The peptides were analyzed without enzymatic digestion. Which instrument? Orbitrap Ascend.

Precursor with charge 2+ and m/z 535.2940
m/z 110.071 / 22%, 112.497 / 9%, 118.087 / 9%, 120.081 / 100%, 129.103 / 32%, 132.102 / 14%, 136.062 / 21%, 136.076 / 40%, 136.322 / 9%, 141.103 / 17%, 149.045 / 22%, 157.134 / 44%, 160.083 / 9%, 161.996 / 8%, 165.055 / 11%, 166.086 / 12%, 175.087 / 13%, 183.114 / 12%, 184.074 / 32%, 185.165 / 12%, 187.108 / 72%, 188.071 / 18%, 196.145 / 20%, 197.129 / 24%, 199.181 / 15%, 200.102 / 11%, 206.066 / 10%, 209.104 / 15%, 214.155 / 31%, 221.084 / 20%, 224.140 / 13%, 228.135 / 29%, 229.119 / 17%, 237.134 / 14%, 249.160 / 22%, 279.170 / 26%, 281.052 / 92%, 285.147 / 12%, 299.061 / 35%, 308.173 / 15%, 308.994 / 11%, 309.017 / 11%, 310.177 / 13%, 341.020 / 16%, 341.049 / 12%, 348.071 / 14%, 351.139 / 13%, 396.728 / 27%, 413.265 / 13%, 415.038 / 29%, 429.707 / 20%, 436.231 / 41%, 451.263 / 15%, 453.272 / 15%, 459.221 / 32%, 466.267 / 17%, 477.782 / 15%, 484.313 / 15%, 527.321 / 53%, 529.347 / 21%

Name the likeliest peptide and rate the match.
VHAQVQQFL (90%)

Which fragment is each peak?
* 120.08 = F immonium
* 436.23 = b4
* 279.17 = y2
* 110.07 = H immonium
* 308.17 = b3
* 237.13 = b2
* 132.10 = y1

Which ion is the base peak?
The signal at m/z 120.081 is annotated F immonium: the immonium ion of phenylalanine.

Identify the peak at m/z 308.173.
The annotation at m/z 308.173 is b3, which stands for the first 3 residues (VHA), charge 1+.